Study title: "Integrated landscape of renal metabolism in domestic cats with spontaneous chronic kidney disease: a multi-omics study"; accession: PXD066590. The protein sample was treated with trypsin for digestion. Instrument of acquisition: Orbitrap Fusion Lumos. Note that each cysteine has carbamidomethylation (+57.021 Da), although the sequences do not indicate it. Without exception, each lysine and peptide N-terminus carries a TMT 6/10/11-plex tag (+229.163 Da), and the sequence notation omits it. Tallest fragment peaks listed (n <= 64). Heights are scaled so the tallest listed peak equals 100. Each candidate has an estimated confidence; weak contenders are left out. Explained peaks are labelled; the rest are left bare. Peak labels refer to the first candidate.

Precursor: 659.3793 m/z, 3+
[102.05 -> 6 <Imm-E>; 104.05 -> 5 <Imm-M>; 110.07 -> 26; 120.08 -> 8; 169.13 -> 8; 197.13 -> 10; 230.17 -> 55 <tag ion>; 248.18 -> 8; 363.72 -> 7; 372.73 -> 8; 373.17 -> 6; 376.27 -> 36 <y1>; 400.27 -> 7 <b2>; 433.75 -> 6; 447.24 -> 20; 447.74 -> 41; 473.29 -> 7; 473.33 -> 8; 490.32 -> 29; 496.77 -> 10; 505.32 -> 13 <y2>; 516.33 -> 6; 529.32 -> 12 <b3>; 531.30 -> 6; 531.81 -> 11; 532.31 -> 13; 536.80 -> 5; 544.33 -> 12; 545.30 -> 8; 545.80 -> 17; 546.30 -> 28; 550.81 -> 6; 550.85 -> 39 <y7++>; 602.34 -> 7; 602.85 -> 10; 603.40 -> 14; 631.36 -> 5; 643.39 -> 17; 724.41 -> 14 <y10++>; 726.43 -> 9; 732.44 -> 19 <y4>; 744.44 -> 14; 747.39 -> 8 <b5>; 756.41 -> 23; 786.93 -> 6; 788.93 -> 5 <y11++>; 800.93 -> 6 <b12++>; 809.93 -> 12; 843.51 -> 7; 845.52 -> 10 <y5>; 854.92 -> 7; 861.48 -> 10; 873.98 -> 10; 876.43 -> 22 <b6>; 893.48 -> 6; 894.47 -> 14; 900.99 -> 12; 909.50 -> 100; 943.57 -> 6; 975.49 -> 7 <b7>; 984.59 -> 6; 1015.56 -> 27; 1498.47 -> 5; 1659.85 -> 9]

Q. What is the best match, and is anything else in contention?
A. GIEMSEVRLNLEK [confident, 98%]

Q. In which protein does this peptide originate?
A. Dihydrolipoyl dehydrogenase (DLD, A0ABI7X6D9), residues 110 to 122.